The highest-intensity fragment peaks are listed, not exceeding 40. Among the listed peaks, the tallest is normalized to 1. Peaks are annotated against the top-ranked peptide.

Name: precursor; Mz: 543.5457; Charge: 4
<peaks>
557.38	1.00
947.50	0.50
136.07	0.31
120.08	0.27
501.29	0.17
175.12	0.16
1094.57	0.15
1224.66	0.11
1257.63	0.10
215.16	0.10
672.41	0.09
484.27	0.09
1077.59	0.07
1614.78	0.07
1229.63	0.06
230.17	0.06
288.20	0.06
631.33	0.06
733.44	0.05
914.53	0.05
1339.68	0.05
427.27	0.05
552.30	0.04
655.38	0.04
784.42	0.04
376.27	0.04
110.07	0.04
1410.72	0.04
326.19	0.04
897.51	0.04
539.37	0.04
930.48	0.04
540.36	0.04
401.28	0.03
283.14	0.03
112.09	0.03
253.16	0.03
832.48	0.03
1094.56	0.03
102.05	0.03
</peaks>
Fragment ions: y1 at 175.12; y2 at 288.20; y4 at 557.38; y5 at 672.41; y7 at 914.53; y8 at 1077.59; y9 at 1224.66; y10 at 1339.68; y11 at 1410.72; b2 at 501.29; b5 at 832.48; b6 at 947.50; b7 at 1094.57; b8 at 1257.63; b11 at 1614.78; y3-NH3 at 427.27; y4-H2O at 539.37; y4-NH3 at 540.36; y5-NH3 at 655.38; y6-NH3 at 784.42; y7-NH3 at 897.51; b2-NH3 at 484.27; b3-NH3 at 631.33; b6-NH3 at 930.48; a8 at 1229.63; immonium E at 102.05; immonium R-NH3 at 112.09; immonium F at 120.08; immonium Y at 136.07; tag ion at 230.17
Rank 1: [+229.1629]-RDFLADFYLEDLRLR
How sure: near certain
Could also be: -
Theoretical neutral mass: 2170.1738 Da | Precursor error: -9.2 ppm | Cleavages seen: 10 of 14 | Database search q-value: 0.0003 | Species: Nematostella vectensis | Neutral mass: 2170.154 Da | Order not shown by the fragments: R1-D2, F3-L4, L9-E10, L12-R13

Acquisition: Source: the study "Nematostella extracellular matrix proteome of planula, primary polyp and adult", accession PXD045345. The sample was taken from Nematostella vectensis. The sample: material: decellularized mesoglea (extracellular matrix). Protein cleavage by trypsin. The instrument was Q Exactive.